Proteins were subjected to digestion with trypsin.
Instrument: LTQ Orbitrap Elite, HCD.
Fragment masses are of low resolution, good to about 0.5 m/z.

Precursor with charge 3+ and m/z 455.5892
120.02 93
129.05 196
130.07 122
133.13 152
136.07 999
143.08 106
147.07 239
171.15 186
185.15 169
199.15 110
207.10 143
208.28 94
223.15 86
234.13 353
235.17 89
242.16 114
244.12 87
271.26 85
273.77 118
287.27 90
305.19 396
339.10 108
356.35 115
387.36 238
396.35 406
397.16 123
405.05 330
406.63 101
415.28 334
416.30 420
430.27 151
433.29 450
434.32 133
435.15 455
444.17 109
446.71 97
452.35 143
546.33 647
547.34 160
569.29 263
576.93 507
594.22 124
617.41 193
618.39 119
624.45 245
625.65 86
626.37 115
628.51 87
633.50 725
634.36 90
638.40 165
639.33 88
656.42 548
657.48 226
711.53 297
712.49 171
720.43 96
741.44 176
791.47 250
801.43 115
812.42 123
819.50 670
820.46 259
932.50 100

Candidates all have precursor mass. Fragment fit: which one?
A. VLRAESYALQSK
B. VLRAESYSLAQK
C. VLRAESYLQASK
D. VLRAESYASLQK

Answer: C
The b and y ion matches total 10 for A, 9 for B, 13 for C and 9 for D.

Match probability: 99%
Marked peaks:
136.07 → immonium Y
147.07 → y1
185.15 → a2 or b3 2+
234.13 → y2
273.77 → y5 2+
305.19 → y3
415.28 → y4-H2O
433.29 → y4
434.32 → y4 M+1
546.33 → y5
547.34 → y5 M+1
569.29 → b5
576.93 → y10 2+
633.50 → y11 2+
638.40 → b6-H2O
639.33 → b6-H2O M+1
656.42 → b6
657.48 → b6 M+1
801.43 → b7-H2O
819.50 → b7
820.46 → b7 M+1
932.50 → b8